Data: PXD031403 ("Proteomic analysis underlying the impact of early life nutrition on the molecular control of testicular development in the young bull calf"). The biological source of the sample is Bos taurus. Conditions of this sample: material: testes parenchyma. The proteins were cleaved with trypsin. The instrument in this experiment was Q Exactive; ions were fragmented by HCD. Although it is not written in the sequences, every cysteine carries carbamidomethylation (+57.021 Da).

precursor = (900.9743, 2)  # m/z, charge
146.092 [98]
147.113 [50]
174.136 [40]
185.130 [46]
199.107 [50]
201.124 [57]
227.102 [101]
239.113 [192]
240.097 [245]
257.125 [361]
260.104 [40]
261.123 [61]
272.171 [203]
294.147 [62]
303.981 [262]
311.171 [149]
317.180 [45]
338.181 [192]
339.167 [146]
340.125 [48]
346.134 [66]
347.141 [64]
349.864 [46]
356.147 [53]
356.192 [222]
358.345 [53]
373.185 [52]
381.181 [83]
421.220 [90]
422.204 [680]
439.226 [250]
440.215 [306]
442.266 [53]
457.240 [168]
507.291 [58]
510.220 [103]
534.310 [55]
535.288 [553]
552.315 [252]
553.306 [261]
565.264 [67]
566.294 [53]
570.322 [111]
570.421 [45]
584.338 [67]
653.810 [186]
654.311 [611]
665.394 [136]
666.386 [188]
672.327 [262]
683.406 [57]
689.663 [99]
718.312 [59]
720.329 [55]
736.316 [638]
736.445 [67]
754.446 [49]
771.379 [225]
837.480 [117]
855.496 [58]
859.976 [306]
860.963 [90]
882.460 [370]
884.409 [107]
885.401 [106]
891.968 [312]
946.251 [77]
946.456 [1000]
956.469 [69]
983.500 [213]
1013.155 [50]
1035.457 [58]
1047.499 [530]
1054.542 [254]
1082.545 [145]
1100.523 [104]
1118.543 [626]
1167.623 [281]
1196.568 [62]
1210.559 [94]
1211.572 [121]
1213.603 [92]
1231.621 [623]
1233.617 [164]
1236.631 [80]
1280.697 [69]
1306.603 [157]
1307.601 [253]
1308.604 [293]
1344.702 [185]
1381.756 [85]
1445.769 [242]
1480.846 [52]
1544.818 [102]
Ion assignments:
| m/z | ion |
|---|---|
| 147.113 | y1 |
| 294.147 | y2 |
| 381.181 | y3 |
| 510.220 | y4 |
| 736.316 | y6 |
| 946.456 | y8 |
| 1047.499 | y9 |
| 1118.543 | y10 |
| 1231.621 | y11 |
| 1344.702 | y12 |
| 1445.769 | y13 |
| 1544.818 | y14 |
| 257.125 | b2 |
| 356.192 | b3 |
| 457.240 | b4 |
| 570.322 | b5 |
| 683.406 | b6 |
| 754.446 | b7 |
| 855.496 | b8 |
| 317.180 | y3-64 |
| 718.312 | y6-18 |
| 882.460 | y8-64 |
| 983.500 | y9-64 |
| 1054.542 | y10-64 |
| 1100.523 | y10-18 |
| 1167.623 | y11-64 |
| 1213.603 | y11-18 |
| 1381.756 | y13-64 |
| 239.113 | b2-18 |
| 240.097 | b2-17 |
| 338.181 | b3-18 |
| 339.167 | b3-17 |
| 439.226 | b4-18 |
| 440.215 | b4-17 |
| 552.315 | b5-18 |
| 553.306 | b5-17 |
| 665.394 | b6-18 |
| 666.386 | b6-17 |
| 736.445 | b7-18 |
| 837.480 | b8-18 |
| 891.968 | parent-18^2 |
| 199.107 | internal TP |
| 201.124 | internal VT |
| 227.102 | internal PE |
| 356.147 | internal PEE |
| 442.266 | internal QVTI |
Candidate: QQVTILATPLPEESM(+15.99)K
ID confidence: 99%
Formula: C78H133N19O27S | Calculated monoisotopic mass: 1799.9339 Da | Precursor error: +0.1 ppm | Intensity explained: 59% | Bond coverage: 12 of 15 | Source protein: Syntaxin-4 (STX4, Q3SWZ3) | Residues: 65-80 | Observed mass: 1799.934 Da | Stretches of unproven order: P9-L10, P11-E12